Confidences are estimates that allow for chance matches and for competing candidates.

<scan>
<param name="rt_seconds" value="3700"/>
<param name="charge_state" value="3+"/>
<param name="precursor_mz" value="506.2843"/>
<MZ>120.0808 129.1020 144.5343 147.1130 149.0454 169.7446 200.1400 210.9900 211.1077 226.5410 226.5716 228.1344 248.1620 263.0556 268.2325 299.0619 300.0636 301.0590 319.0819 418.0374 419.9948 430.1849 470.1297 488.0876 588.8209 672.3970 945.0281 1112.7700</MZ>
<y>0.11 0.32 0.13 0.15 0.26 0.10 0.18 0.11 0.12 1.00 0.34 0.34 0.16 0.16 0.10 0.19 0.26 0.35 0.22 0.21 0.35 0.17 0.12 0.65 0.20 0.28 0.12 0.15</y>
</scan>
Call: LNLGGFDKPDVLTK (prob. 0.90)
PTMs: none
Chemical formula: C69H113N17O21
Monoisotopic mass: 1515.8297 Da
Mass error: +0.9 ppm
Share of listed intensity explained: 27%
Bonds covered: 5 of 13
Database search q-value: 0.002
Taxon: Fervidobacterium islandicum
Stretches of unproven order: L1-N2, G4-K8, P9-L12
Identified fragments:
F immonium 120.0808
y1-H2O 129.1020
y1 147.1130
a2 200.1400
b2-NH3 211.1077
b2 228.1344
y2 248.1620
y11++ 588.8209
y6 672.3970

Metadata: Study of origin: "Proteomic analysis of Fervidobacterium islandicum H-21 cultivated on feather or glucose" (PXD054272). Species of origin: Fervidobacterium islandicum. Recorded for this sample: strain: H-21; genome: CP126499. Proteins were digested with trypsin. Spectra from Orbitrap Exploris 480.